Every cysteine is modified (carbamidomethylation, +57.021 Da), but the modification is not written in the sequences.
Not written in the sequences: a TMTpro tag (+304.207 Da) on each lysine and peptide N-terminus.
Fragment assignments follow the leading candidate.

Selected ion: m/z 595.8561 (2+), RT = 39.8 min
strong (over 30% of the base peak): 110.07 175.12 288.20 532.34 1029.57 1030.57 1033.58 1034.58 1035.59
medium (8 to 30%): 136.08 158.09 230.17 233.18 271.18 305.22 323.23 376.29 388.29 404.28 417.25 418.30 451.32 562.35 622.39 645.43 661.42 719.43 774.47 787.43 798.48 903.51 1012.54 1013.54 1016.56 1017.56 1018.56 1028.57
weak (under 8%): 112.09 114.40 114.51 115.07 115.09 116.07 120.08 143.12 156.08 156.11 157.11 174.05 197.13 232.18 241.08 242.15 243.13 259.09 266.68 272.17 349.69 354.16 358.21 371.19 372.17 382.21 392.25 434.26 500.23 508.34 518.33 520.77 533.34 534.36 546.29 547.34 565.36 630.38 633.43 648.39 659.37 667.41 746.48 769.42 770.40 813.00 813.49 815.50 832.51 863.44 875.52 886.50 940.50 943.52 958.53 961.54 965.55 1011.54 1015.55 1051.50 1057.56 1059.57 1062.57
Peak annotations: y1+ at 175.12, y2+ at 288.20, b2+ at 532.34, b5+ at 903.51, whole tag at 305.22, b4+ at 774.47, b1+ at 404.28, y3+ at 417.25, y1-NH3+ at 158.09, b3+ at 645.43, y6+ at 787.43, y2-NH3+ at 271.18, a1+ at 376.29, immonium R-NH3 at 112.09, y5+ at 659.37, a5+ at 875.52, internal QLE at 371.19, y6-NH3+ at 770.40, y4+ at 546.29, a4+ at 746.48, internal QLEE at 500.23, internal LEE-H2O at 354.16, internal LEE at 372.17, y6-H2O+ at 769.42, y1-H2O+ at 157.11
Leading candidate: VQLEELR
Match confidence: almost certain, 99%
Elemental formula: C46[13C]7H92N12[15N]2O16
Calculated monoisotopic mass: 1189.6991 Da
Bonds covered: 6 of 6
Protein match: Conserved oligomeric Golgi complex subunit 2 (COG2, Q14746)
Species: Homo sapiens
Residues whose order the peaks leave open: none
Further peaks fit a co-eluting peptide: LNNCGMGIGGGK (3+, m/z 595.99): y1+ at 451.32, y2+ at 508.34, y3+ at 565.36, y4+ at 622.39, b5+ at 863.44, b7+ at 1051.50

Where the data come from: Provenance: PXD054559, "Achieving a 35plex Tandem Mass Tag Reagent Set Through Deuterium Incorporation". Species: Homo sapiens. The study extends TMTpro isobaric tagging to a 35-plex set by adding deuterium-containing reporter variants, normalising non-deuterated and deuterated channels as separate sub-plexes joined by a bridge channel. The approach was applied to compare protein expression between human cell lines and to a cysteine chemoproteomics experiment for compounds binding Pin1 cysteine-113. The sample: material: cells. Protease: trypsin. Fragmentation | HCD.